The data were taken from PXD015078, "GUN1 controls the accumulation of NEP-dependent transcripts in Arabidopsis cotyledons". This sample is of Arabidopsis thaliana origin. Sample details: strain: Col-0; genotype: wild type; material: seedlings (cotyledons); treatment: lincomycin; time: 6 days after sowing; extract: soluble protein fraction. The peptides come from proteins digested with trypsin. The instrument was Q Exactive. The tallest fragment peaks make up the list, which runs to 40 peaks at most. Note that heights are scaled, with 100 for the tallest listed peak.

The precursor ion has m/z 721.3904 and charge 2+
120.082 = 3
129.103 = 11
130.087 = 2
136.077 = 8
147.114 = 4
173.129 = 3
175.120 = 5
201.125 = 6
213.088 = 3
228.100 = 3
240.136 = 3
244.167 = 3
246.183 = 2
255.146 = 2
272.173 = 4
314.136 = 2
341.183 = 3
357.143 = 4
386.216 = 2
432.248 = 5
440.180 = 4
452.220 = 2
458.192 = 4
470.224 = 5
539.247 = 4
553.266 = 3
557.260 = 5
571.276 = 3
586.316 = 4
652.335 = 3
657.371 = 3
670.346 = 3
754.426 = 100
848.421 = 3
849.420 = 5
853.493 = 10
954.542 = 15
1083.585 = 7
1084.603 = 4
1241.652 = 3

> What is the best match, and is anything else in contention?
LSGTETVPASLNPR
Confidence: near certain

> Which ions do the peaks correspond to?
173.13 (a2), 175.12 (y1), 201.13 (b2), 240.14 (b3-H2O), 255.15 (y2-NH3), 272.17 (y2), 341.18 (b4-H2O), 386.22 (y3), 470.22 (b5-H2O), 571.28 (b6-H2O), 657.37 (y6), 670.35 (b7-H2O), 754.43 (y7), 853.49 (y8), 954.54 (y9), 1083.59 (y10), 1241.65 (y12)

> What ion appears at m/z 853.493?
The m/z 853.493 peak is y8, meaning the last 8 residues (VPASLNPR), charge 1+.

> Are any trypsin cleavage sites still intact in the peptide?
None present.